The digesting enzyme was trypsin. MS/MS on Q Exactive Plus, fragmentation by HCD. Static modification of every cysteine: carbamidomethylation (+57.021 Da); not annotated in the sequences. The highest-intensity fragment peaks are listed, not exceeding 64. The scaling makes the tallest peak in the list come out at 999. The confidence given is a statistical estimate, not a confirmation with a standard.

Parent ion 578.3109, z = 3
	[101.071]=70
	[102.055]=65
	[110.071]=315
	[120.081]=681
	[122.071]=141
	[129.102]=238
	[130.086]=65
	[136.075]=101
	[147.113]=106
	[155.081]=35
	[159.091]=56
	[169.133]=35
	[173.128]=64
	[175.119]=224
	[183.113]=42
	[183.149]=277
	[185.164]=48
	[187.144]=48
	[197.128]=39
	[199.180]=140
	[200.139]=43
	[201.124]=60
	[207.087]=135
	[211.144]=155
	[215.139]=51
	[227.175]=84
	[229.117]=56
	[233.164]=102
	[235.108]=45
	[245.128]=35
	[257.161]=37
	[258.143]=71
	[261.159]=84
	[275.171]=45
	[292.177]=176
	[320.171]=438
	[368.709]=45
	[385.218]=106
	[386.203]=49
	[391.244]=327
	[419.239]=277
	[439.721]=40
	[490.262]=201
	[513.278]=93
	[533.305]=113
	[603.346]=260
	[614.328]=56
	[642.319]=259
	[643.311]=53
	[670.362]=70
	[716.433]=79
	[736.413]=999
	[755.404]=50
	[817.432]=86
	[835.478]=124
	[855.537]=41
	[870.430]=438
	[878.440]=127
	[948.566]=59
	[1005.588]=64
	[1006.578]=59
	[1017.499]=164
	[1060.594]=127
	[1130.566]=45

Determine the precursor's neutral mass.
1731.911 Da, obtained as 3 × (m/z − 1.00728).

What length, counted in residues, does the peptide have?
14 residues in total.

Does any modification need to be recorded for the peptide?
None.

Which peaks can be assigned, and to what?
147.113 = y1 +K; 275.171 = y2 +Q; 490.262 = y4 +SQ; 603.346 = y5 +L; 716.433 = y6 +I; 385.218 = b3 +RLD; 513.278 = b4 +Q; 642.319 = b5 +E; 755.404 = b6 +L; 870.430 = b7 +D; 1017.499 = b8 +F; 129.102 = y1-H2O; 130.086 = y1-NH3; 257.161 = y2-H2O; 258.143 = y2-NH3; 386.203 = y3-NH3; 614.328 = a5; 101.071 = imm(Q); 102.055 = imm(E); 120.081 = imm(F)

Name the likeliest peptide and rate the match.
RLDQELDFILSQQK, high